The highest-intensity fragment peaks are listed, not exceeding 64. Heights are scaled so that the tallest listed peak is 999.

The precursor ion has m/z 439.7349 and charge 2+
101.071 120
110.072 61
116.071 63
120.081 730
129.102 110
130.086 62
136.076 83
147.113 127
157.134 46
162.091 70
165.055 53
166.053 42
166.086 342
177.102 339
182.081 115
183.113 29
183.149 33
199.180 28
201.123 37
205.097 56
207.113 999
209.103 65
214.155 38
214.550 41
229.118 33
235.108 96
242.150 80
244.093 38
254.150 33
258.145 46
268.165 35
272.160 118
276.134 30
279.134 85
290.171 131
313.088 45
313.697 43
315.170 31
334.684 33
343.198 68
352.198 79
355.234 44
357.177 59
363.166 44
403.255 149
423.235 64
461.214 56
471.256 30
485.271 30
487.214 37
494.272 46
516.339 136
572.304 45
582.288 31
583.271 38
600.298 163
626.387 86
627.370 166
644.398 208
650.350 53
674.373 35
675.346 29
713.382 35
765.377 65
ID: LDKNELF - low, 50%; IDKNEIF - low, 50%
Observed mass: 877.455 Da
Fragment matches (top candidate):
166.086: y1
650.350: y5
765.377: y6
229.118: b2
471.256: b4
600.298: b5
713.382: b6
582.288: b5-H2O
583.271: b5-NH3
201.123: a2
572.304: a5
357.177: internal NEL
485.271: internal KNEL
487.214: internal DKNE
120.081: imm. F

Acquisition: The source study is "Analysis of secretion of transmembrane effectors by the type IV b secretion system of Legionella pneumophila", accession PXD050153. Sample organism: Legionella pneumophila. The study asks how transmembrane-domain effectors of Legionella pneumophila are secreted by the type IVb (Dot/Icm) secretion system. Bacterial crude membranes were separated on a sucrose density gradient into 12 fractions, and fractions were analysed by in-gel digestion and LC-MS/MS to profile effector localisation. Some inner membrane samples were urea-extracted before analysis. Digestion protease: trypsin. The mass spectrometer used was Q Exactive, with HCD as the fragmentation method.